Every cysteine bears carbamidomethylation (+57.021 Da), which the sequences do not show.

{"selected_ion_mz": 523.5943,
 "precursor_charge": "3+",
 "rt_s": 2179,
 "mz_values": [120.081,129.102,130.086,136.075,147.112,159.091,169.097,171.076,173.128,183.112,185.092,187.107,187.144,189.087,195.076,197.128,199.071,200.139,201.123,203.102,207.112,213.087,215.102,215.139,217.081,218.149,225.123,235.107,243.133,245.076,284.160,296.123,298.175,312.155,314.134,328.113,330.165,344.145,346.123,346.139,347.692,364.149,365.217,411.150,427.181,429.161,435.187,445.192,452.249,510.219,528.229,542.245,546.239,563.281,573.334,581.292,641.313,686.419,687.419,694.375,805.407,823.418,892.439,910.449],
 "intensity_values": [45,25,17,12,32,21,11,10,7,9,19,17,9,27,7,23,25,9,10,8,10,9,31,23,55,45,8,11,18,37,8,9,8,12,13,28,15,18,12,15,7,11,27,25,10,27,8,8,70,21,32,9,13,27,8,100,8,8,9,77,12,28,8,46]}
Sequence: VDETTLSEIESFAK, very high, 99%
Modified residues: none; Calculated monoisotopic mass: 1567.7617 Da; Matched intensity: 83%; Bonds covered: 12 of 13; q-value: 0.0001; Species: Coprothermobacter proteolyticus; Neutral mass: 1567.761 Da
Annotated peaks:
- 120.081: F immonium
- 129.102: y1-18
- 130.086: y1-17
- 147.112: y1
- 183.112: y3(2+)
- 185.092: internal TT-18
- 187.107: a2
- 187.144: internal TL-28
- 189.087: internal SE-28
- 197.128: internal TL-18
- 199.071: internal SE-18
- 200.139: y2-18
- 201.123: y2-17
- 203.102: internal TT
- 207.112: internal SF-28
- 215.102: b2
- 215.139: internal TL
- 217.081: internal SE
- 218.149: y2
- 225.123: internal EI-18
- 235.107: internal SF
- 243.133: internal EI
- 245.076: internal DE
- 312.155: internal LSE-18
- 328.113: internal DET-18
- 330.165: internal LSE
- 344.145: b3
- 346.123: internal DET
- 346.139: internal ESF-18
- 347.692: y6(2+)
- 364.149: internal ESF
- 365.217: y3
- 427.181: b4-18
- 435.187: internal ESFA
- 445.192: b4
- 452.249: y4
- 528.229: b5-18
- 546.239: b5
- 563.281: y5-18
- 581.292: y5
- 641.313: b6-18
- 694.375: y6
- 805.407: y7-18
- 823.418: y7
- 892.439: y8-18
- 910.449: y8

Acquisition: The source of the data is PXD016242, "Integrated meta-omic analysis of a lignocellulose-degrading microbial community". Cleaved with trypsin. Fragmentation was carried out by HCD, with Q Exactive as the instrument.